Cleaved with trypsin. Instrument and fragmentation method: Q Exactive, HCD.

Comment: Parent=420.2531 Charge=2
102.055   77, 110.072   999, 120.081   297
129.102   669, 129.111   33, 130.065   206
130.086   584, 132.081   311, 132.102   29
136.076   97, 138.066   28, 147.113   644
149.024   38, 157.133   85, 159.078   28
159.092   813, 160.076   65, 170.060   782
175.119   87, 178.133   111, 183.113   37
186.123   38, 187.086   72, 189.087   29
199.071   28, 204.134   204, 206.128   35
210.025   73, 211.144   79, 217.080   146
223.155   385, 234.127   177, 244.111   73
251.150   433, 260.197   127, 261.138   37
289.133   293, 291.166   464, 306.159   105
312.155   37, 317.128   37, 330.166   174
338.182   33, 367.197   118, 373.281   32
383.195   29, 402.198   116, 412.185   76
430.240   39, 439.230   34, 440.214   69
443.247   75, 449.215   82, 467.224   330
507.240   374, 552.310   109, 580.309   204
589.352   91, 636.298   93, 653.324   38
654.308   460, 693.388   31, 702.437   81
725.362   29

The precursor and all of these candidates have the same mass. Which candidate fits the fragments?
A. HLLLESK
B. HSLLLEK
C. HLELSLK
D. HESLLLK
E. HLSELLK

Option E: HLSELLK. Looking at matched b and y ions, we get 5 for A, 4 for B, 7 for C, 7 for D and 10 for E.

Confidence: high, 99%
Fragment ions:
  102.055 imm(E)
  110.072 imm(H)
  129.102 y1-H2O
  130.086 y1-NH3
  147.113 y1
  223.155 a2
  251.150 b2
  260.197 y2
  312.155 int. LSE-H2O
  330.166 int. LSE
  338.182 b3
  373.281 y3
  439.230 a4
  443.247 int. LSEL
  449.215 b4-H2O
  467.224 b4
  552.310 a5
  580.309 b5
  589.352 y5
  693.388 b6
  702.437 y6